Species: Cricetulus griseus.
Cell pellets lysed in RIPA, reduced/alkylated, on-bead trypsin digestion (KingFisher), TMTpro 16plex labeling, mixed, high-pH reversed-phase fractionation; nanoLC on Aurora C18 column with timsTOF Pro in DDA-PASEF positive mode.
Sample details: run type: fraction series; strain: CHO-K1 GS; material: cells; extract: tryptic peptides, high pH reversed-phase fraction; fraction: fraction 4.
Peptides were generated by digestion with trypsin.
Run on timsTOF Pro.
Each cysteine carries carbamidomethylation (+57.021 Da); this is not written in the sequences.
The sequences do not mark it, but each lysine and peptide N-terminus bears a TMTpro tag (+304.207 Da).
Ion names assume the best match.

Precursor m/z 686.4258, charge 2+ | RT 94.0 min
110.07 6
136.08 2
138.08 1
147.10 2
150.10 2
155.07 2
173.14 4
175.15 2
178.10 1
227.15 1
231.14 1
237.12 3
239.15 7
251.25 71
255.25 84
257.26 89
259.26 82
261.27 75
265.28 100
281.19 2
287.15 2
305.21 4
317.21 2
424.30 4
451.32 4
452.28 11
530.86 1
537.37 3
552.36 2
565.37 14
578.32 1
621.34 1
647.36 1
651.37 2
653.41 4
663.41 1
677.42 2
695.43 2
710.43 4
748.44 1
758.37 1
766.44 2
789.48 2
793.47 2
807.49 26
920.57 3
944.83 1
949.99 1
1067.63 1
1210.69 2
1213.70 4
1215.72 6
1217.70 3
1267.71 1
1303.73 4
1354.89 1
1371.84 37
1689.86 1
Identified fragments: {"y1": 451.32, "y2": 552.36, "y3": 653.41, "y4": 710.43, "y5": 807.49, "y6": 920.57, "b1": 452.28, "b2": 565.37, "y5-H2O": 789.48, "a2": 537.37, "precursor-H2O 2+": 677.42, "precursor": 1371.84, "cleaved tag": 305.21}
Best hit: FIPGTTK 0.90
Backbone bonds with an ion: 6 of 6 | Measured neutral mass: 1370.837 Da